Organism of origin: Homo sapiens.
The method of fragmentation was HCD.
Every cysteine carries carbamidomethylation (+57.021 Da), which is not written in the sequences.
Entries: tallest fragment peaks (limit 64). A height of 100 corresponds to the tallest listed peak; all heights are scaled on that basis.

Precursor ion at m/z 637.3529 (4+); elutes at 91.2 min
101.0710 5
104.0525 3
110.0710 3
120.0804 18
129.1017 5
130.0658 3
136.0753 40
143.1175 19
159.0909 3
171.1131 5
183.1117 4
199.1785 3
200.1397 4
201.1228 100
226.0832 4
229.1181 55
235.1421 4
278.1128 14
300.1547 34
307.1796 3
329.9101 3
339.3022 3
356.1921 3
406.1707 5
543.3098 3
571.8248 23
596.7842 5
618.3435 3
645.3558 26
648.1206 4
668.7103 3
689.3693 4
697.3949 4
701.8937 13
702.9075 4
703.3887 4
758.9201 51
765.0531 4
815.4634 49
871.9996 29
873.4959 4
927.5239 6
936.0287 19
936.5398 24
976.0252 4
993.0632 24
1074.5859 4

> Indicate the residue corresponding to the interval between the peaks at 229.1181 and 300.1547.
The gap is 71.0366, which matches alanine (A), residue mass 71.0371.

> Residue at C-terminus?
Asparagine [N].

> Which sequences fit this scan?
DLAVYNQLLNIFPKEVFRPRN, probability 0.99

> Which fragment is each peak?
  571.8248 y9++
  645.3558 y10++
  701.8937 y11++
  758.9201 y12++
  871.9996 y14++
  936.0287 y15++
  993.0632 y16++
  1074.5859 y17++
  229.1181 b2
  300.1547 b3
  815.4634 b14++
  927.5239 y15-NH3++
  201.1228 a2
  143.1175 int(AV-CO)
  171.1131 int(AV)
  278.1128 int(YN)
  356.1921 int(NQL)
  406.1707 int(YNQ)
  101.0710 Q immonium
  120.0804 F immonium
  136.0753 Y immonium

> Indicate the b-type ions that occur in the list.
b2, b3 and b14.

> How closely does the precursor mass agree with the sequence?
m/z calculated: 637.3524. Resulting error: +0.8 ppm.

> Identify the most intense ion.
Identity of m/z 201.1228: a2 - the first 2 residues (DL), charge 1+, minus CO.